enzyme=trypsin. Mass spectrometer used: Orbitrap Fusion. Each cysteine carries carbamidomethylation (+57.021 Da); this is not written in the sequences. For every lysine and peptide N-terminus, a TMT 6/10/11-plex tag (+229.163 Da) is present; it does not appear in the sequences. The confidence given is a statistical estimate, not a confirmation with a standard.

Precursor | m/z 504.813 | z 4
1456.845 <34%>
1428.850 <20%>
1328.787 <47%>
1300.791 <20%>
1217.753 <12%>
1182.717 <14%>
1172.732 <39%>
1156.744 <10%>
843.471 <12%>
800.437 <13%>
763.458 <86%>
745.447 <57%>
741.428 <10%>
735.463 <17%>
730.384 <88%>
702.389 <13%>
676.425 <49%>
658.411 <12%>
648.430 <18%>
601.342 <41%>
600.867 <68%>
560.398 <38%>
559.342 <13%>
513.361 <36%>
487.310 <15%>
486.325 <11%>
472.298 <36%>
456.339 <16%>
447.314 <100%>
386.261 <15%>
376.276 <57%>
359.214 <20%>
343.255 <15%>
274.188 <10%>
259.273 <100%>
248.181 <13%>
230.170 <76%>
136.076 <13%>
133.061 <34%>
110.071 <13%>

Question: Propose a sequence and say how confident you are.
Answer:
* ELEELKQQLAK (99%)

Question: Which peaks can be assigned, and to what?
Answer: 230.170: tag ion, 359.214: b1, 376.276: y1, 447.314: y2, 472.298: b2, 486.325: internal KQ, 560.398: y3, 600.867: b6(2+), 601.342: b3, 702.389: a4, 730.384: b4, 843.471: b5, 1156.744: y6-NH3, 1182.717: b6-H2O, 1300.791: a7, 1328.787: b7, 1428.850: a8, 1456.845: b8